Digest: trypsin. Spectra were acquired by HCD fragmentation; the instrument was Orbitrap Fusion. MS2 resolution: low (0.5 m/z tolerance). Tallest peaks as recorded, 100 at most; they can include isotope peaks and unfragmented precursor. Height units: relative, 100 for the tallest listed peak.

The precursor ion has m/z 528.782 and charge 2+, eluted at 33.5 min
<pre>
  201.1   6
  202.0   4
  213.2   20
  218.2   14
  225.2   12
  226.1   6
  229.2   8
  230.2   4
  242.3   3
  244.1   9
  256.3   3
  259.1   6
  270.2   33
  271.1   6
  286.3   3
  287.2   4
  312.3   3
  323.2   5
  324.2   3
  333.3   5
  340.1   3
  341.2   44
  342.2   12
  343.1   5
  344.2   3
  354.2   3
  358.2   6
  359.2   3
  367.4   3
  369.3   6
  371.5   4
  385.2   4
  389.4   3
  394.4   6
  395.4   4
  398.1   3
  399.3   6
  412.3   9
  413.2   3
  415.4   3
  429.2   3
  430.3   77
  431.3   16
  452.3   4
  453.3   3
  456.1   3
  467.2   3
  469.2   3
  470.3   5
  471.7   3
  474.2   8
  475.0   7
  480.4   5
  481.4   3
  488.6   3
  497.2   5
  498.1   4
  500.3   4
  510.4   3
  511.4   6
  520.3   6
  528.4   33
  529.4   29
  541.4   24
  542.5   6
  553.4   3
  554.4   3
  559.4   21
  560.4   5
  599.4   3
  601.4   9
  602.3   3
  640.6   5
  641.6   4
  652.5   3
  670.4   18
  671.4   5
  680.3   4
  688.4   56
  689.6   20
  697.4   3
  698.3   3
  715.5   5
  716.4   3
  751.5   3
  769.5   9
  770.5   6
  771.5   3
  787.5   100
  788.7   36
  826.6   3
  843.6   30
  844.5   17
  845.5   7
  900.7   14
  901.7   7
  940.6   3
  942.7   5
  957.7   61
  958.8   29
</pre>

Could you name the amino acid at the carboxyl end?
Alanine, symbol A.

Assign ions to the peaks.
y2+ +KA	218.2
y3+ +D	333.3
y4+ +P	430.3
y5+ +E	559.4
y6+ +E	688.4
y7+ +V	787.5
y8+ +I	900.7
y9+ +G	957.7
b3+ +VGI	270.2
b4+ +V	369.3
y4-H2O+	412.3
y5-H2O+	541.4
y6-H2O+	670.4
y7-H2O+	769.5
b5-H2O+	480.4
a3+	242.3
y4-H2O+ M+1	413.2
y4+ M+1	431.3
y5-H2O+ M+1	542.5
y5+ M+1	560.4
y6+ M+1	689.6
y7+ M+1	788.7
y8+ M+1	901.7
y9+ M+1	958.8

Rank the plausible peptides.
VGIVEEPDKA
Conf.: very strong, 99%

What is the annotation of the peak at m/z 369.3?
That's b4+ at m/z 369.3, in other words the first 4 residues (VGIV), charge 1+.

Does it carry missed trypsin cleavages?
Yes: after K9 (1 in all).

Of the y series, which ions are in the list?
y2, y3, y4, y5, y6, y7, y8 and y9.